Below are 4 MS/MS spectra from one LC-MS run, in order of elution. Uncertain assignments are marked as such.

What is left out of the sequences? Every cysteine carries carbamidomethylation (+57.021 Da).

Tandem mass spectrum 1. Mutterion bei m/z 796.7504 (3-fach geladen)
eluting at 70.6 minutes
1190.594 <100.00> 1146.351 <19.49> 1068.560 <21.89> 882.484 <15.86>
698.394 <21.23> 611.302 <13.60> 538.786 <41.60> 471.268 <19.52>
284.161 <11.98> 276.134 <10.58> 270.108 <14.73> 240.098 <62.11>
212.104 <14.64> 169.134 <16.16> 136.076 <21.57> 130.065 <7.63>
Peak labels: no ion series assigned
Best candidate: none found
Observed mass: 2387.229 Da

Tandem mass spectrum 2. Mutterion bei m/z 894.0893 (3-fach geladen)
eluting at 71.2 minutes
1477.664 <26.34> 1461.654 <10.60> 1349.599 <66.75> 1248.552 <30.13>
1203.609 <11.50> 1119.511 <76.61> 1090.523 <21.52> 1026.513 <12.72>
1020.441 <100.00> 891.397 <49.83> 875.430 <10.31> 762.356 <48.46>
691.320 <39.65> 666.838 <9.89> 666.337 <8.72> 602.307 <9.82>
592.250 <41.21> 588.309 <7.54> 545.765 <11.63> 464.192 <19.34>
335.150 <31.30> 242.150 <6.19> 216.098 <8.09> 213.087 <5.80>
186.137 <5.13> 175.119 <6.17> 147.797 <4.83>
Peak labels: no ion series assigned
Best candidate: no peptide assigned
Observed mass: 2679.246 Da

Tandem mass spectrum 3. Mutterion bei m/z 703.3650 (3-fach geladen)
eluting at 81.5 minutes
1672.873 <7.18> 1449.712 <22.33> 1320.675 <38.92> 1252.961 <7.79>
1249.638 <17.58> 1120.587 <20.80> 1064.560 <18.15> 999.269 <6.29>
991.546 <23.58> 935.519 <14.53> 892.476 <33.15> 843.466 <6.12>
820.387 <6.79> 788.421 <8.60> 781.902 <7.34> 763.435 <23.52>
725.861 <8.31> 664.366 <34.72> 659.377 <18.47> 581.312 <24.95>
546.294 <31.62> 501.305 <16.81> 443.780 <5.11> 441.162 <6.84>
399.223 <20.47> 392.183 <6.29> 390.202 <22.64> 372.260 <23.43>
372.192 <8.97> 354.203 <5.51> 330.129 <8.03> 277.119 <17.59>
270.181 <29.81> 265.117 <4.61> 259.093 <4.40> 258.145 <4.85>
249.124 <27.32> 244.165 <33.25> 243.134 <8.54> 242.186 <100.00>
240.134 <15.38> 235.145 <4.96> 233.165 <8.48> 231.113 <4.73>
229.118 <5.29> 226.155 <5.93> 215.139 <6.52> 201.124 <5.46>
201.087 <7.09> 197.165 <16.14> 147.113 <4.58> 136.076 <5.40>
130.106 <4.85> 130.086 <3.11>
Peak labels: no ion series assigned
Best candidate: unknown
Observed mass: 2107.073 Da

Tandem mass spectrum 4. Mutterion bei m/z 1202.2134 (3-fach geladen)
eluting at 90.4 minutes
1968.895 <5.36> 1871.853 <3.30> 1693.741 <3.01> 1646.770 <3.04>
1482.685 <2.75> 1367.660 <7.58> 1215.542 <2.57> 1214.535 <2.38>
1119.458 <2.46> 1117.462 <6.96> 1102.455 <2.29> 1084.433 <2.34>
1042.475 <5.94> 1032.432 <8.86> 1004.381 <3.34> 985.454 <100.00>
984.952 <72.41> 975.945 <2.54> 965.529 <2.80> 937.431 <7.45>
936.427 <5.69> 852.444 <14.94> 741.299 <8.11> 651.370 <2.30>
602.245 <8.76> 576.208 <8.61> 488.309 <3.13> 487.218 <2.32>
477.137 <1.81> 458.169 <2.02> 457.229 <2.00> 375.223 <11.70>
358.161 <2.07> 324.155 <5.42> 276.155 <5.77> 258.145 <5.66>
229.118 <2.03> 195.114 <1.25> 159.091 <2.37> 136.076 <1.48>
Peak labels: no ion series assigned
Best candidate: unassigned
Observed mass: 3603.618 Da

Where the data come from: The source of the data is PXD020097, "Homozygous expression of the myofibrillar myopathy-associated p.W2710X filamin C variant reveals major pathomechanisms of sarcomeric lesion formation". Species of origin: Mus musculus. Laser microdissection of type I and II soleus fiber sarcoplasm; formic acid lysis, reduction/alkylation, tryptic digestion; ~200 ng peptides on UltiMate 3000 nano LC coupled to Q Exactive, label-free DDA; Mascot search, spectral counting. Sample conditions: material: soleus muscle fiber sarcoplasm, laser-microdissected; extract: tryptic digest. The protein sample was treated with trypsin for digestion. The measurements were made on Q Exactive.